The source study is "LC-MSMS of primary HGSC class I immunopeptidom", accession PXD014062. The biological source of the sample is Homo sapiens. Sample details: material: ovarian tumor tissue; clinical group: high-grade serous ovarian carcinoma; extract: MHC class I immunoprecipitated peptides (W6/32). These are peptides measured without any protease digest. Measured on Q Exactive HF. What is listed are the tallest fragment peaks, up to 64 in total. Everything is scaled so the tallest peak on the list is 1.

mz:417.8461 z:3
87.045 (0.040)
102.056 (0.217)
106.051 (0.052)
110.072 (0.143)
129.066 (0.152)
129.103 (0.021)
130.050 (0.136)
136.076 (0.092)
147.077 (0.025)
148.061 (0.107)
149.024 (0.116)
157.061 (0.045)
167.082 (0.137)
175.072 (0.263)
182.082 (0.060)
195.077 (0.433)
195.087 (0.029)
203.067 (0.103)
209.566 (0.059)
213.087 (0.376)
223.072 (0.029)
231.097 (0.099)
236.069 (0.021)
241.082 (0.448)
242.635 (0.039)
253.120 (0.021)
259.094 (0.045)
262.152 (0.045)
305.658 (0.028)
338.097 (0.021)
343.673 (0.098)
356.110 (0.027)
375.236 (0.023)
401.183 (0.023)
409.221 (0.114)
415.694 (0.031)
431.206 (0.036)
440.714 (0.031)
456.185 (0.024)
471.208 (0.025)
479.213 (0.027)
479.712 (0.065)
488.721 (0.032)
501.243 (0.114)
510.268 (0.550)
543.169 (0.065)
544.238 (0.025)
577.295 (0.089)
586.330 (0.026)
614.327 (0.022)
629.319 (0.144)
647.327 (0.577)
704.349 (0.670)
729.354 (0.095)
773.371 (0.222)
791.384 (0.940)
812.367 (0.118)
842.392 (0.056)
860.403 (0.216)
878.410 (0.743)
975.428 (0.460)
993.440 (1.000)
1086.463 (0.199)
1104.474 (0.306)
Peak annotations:
m/z 182.08: y1
m/z 253.12: y2
m/z 409.22: y3
m/z 510.27: y4
m/z 647.33: y5
m/z 704.35: y6
m/z 791.38: y7
m/z 878.41: y8
m/z 993.44: y9
m/z 259.09: b2
m/z 629.32: y5-18
m/z 343.67: y6-18(2+)
m/z 773.37: y7-18
m/z 860.40: y8-18
m/z 975.43: y9-18
m/z 1104.47: y10-18
m/z 241.08: b2-18
m/z 356.11: b3-18
m/z 102.06: a1
m/z 231.10: a2
m/z 147.08: internal SS-28
m/z 157.06: internal SS-18
m/z 175.07: internal SS
m/z 195.09: internal GH
m/z 203.07: internal DS
m/z 110.07: immonium H
m/z 136.08: immonium Y
Candidates, best first:
#1 EEDSSGHTRAY [0.99]
PTMs: none
Theoretical neutral mass: 1250.5164 Da
Intensity explained: 72%
Bond coverage: 9 of 10
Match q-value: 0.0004
Protein match: DNA mismatch repair protein Msh6 (MSH6, P52701)
Location: 546-556
Species: Homo sapiens
Observed mass: 1250.516 Da
Order not shown by the fragments: none